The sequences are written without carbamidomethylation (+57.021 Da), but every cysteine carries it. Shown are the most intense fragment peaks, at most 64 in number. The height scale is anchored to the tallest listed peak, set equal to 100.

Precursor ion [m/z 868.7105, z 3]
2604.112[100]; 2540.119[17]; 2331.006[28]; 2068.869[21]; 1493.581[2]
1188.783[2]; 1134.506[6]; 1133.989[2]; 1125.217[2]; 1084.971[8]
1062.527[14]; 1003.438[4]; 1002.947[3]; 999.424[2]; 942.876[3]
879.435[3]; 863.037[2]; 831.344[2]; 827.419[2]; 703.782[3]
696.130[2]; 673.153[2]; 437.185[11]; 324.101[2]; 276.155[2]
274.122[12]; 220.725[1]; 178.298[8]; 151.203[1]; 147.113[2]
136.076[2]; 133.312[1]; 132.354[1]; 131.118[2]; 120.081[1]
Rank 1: LCYVALDFEQEM[+15.9949]ATAASSSSLEK, carrying a calcium ion in place of two protons (+37.947 Da) at an undetermined site
Est. probability: 40%
Runners-up: something unlisted [60%]
Labelled peaks:
2604.11	prec
2331.01	y21
2068.87	y19
274.12	b2
437.19	b3
942.88	y17^2
879.44	y9
999.42	y18^2
136.08	imm(Y)
863.04	prec-17^3
147.11	y1
276.16	y2
120.08	imm(F)

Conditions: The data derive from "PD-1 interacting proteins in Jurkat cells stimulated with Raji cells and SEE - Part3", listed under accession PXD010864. Source organism: Homo sapiens. The sample: strain: Jurkat T cells with Raji B cells; material: cell lysate; extract: Strep-Tactin affinity purification of PD-1 complexes. The digestion used trypsin. The experiment used Orbitrap Fusion Lumos as its mass spectrometer. These are deconvoluted peaks, so an ion of higher charge, the precursor included, can appear at its 1+ m/z.